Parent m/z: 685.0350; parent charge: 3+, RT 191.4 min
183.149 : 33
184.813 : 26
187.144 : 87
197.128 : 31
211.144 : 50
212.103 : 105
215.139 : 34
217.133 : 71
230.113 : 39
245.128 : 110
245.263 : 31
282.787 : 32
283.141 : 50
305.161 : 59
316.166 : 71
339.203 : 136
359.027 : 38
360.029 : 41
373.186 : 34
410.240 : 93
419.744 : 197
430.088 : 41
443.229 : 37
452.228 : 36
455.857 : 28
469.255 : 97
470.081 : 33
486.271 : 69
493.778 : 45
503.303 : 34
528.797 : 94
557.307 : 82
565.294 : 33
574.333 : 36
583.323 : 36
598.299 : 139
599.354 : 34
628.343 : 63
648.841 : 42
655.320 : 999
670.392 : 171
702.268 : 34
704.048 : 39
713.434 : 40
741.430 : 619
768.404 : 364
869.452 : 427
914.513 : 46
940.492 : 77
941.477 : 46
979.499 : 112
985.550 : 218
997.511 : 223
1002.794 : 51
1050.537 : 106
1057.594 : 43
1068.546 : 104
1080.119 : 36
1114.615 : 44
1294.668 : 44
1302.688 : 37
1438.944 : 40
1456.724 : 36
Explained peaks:
mz,ion
469.255,y3
598.299,y4
655.320,y5
768.404,y6
869.452,y7
940.492,y8
997.511,y9
1068.546,y10
410.240,b4
557.307,b5
670.392,b6
741.430,b7
985.550,b9
305.161,y2-NH3
452.228,y3-NH3
979.499,y9-H2O
1050.537,y10-H2O
1294.668,y12-H2O
713.434,a7
183.149,PL-CO internal
187.144,TI-CO internal
197.128,TI-H2O internal
211.144,PL internal
212.103,GAT-H2O internal
215.139,TI internal
217.133,PF-CO internal
230.113,GAT internal
245.128,PF internal
316.166,APF internal
339.203,PLQ internal
373.186,PFAG internal
486.271,PLQF internal
599.354,PLQFI internal
Candidate sequences:
1. APLQFIAPFAGATIGEFFR | confident
Modified residues: none
Elemental formula: C100H145N23O24
Monoisotopic mass: 2052.0833 Da
Intensity explained: 78%
Backbone bonds with an ion: 12 of 18
From protein: ATP synthase subunit alpha (atpA, Q8KAW8)
Neutral mass: 2052.083 Da
Peptide ends: one end was not made by the enzyme
Residues the ladder does not order: A1-Q4, P8-F9, F17-R19

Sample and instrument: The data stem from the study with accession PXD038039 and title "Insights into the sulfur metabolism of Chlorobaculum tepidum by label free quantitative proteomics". Organism of origin: Chlorobaculum tepidum TLS. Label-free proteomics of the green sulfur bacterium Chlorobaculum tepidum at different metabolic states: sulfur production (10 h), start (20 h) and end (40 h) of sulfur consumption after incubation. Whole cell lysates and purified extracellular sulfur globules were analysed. The sample: material: whole cell lysate; time: 40 hours post incubation. Digest: trypsin. Fragmentation = HCD.